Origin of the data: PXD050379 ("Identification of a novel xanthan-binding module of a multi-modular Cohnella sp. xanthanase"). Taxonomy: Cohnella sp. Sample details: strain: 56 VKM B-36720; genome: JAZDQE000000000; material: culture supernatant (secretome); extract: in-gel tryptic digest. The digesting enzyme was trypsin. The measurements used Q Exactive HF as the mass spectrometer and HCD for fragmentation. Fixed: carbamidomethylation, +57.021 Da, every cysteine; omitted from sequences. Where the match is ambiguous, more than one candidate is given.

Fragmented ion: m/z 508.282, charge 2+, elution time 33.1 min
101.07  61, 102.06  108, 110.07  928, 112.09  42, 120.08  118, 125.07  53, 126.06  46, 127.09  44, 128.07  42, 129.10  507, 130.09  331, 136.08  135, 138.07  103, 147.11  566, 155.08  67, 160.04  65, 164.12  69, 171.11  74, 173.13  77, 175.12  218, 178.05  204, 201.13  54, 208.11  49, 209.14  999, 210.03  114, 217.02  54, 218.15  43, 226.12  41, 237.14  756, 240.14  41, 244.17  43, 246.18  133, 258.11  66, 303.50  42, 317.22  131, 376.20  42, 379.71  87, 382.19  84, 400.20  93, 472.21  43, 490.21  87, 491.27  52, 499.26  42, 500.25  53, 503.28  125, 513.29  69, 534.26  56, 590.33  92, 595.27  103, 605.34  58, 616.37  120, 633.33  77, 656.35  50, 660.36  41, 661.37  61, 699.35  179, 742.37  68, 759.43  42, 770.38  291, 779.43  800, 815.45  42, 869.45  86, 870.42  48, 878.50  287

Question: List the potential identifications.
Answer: HVYLGEAVK, almost certain, 99%

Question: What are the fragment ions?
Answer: 147.11 -> y1 | 246.18 -> y2 | 317.22 -> y3 | 503.28 -> y5 | 616.37 -> y6 | 779.43 -> y7 | 878.50 -> y8 | 237.14 -> b2 | 400.20 -> b3 | 513.29 -> b4 | 699.35 -> b6 | 770.38 -> b7 | 869.45 -> b8 | 129.10 -> y1-H2O | 130.09 -> y1-NH3 | 382.19 -> b3-H2O | 209.14 -> a2 | 171.11 -> internal LG | 258.11 -> internal GEA | 102.06 -> immonium E | 110.07 -> immonium H | 136.08 -> immonium Y

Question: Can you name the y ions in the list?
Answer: y1, y2, y3, y5, y6, y7 and y8.

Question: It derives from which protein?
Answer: chorismate mutase (aroH, A0ABT6TF87, Cohnella hashimotonis), residues 106 to 114.